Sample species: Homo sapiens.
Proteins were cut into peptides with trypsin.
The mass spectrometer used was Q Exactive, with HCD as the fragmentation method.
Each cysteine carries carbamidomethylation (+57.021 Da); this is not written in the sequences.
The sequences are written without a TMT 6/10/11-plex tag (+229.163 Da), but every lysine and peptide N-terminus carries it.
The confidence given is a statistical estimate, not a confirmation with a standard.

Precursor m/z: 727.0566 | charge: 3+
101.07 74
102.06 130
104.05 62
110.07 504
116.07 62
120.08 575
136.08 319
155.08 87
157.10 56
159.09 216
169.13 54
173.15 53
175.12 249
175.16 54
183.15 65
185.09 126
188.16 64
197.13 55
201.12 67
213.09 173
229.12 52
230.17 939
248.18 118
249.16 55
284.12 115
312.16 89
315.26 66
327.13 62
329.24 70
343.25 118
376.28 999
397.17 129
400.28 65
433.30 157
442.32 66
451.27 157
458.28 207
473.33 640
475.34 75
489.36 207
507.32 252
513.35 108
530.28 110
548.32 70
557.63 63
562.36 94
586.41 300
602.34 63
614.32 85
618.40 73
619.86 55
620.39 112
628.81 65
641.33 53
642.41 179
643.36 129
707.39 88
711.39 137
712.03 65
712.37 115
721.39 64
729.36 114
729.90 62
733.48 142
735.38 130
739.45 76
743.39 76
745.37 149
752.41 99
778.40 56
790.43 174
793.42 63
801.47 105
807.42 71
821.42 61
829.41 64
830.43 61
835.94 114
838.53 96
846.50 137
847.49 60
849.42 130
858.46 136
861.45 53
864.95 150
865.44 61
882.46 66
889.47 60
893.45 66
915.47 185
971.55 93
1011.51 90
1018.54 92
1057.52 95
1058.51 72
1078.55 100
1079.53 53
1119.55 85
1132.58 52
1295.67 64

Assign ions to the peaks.
102.06	E immonium
120.08	F immonium
136.08	Y immonium
175.12	y(1)
230.17	tag ion
315.26	a(1)
343.25	b(1)
451.27	y(3)
458.28	b(2)
619.86	b(6)^2
641.33	y(8)-NH3^2
721.39	precursor-NH3^3
729.36	y(5)
752.41	b(4)
861.45	y(11)^2
864.95	b(10)^2

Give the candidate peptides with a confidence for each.
LDFFEKPDYDYLR, probability 98%